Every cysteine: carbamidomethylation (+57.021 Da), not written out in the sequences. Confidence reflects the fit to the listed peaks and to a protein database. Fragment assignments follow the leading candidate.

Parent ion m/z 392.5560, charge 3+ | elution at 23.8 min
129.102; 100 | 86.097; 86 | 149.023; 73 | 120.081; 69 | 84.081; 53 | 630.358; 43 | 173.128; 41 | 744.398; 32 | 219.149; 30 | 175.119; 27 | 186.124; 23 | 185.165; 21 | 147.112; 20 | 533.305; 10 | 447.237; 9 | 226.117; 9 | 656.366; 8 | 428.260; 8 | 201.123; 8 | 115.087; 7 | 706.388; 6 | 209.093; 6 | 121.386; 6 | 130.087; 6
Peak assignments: y1 = 175.119 | y5 = 533.305 | y6 = 630.358 | y7 = 744.398 | y4-H2O = 428.260 | a2 = 219.149 | int FGKN = 447.237 | K-NH3 immonium = 84.081 | F immonium = 120.081
Best hit: VFGKNPSTAVR, fairly high, 90%
Modified residues: none | Molecular formula: C52H86N16O15 | Share of listed intensity explained: 40% | Cleavages seen: 4 of 10 | Precursor neutral mass: 1174.646 Da

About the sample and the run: The origin of the sample is Microbacterium sp. The sample: strain: Viu2A. Digest: trypsin. Note that the instrument was Q Exactive HF.